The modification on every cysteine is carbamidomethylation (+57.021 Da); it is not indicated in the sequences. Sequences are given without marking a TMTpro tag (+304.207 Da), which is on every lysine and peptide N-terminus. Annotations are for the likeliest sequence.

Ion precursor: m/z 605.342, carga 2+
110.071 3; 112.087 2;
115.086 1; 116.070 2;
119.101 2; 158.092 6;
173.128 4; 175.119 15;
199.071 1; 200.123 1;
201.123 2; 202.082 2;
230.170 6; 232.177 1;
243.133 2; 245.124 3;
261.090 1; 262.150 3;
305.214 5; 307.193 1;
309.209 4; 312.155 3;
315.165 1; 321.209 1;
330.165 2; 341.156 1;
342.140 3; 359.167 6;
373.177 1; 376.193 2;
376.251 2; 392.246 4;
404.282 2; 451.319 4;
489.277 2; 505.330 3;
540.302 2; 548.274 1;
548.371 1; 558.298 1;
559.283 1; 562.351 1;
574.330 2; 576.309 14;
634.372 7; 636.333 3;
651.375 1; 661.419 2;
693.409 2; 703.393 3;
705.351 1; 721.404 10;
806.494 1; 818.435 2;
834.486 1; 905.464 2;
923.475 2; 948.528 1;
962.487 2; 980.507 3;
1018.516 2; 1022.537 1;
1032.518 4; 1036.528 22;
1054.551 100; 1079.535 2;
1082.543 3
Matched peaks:
mz,ion
175.119,y1 +R
262.150,y2 +S
376.193,y3 +N
489.277,y4 +I
576.309,y5 +S
705.351,y6 +E
818.435,y7 +L
392.246,b1 +S
505.330,b2 +L
634.372,b3 +E
721.404,b4 +S
834.486,b5 +I
948.528,b6 +N
158.092,y1-NH3
245.124,y2-NH3
359.167,y3-NH3
558.298,y5-H2O
559.283,y5-NH3
703.393,b4-H2O
693.409,a4
806.494,a5
312.155,LES-H2O internal
315.165,SIN internal
330.165,LES internal
112.087,imm(R-NH3)
305.214,intact tag
Plausible peptides:
  SLESINSR: 0.99
Modifications: only the fixed ones; Monoisotopic mass: 1208.6686 Da; Matched intensity: 34%; Bond coverage: 7 of 7; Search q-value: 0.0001; Protein match: Large ribosomal subunit protein eL30 (Rpl30, P62889); Protein's organism: Mus musculus; Residues the ladder does not order: none

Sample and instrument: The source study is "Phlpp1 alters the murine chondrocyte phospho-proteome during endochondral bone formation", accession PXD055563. Sample: Mus musculus. Sample details: material: chondrocytes; extract: total protein (unenriched); fraction: 12. Digested with trypsin. Mass spectrometer used: Orbitrap Fusion Lumos.